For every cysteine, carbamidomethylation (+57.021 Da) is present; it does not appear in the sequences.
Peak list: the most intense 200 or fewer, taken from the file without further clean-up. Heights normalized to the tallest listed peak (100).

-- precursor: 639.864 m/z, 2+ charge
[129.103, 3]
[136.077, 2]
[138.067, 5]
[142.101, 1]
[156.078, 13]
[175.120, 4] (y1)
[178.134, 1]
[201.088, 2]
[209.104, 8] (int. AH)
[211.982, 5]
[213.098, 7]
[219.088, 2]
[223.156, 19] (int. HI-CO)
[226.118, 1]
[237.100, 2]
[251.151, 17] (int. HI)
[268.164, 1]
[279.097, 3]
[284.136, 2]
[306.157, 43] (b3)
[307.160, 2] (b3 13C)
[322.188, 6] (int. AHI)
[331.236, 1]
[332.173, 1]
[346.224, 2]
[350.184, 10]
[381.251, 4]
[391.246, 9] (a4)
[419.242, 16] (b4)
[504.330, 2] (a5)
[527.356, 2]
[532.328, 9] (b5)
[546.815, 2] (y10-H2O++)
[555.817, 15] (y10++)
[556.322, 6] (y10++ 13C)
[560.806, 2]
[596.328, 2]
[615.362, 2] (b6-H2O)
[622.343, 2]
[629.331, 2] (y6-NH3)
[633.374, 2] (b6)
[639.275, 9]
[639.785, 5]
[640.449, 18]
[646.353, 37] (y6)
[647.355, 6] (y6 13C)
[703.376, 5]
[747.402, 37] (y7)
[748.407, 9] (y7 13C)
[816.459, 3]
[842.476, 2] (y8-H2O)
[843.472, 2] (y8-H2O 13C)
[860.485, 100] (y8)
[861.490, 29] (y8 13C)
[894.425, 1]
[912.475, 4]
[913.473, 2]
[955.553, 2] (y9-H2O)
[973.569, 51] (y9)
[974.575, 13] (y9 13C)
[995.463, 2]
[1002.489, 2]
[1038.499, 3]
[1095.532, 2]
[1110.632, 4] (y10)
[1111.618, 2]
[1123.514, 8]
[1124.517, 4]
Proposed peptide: PAHILTPSVTSR
Probability correct: 99%
Modifications: none
Explained intensity: 75%
Bonds covered: 6 of 11
Organism: Brucella abortus
Precursor neutral mass: 1277.713 Da
Order not fixed by the main ion series: P1-A2, P7-S11

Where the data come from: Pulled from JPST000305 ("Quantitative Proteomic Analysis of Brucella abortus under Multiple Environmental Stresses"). The sample comes from Brucella abortus. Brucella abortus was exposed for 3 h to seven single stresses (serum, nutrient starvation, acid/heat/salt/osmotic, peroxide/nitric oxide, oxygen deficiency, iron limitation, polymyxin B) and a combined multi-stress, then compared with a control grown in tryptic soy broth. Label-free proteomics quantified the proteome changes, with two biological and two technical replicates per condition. Sample conditions: strain: 104-M; material: cells. Digestion was done with trypsin. Spectra were acquired on Q Exactive.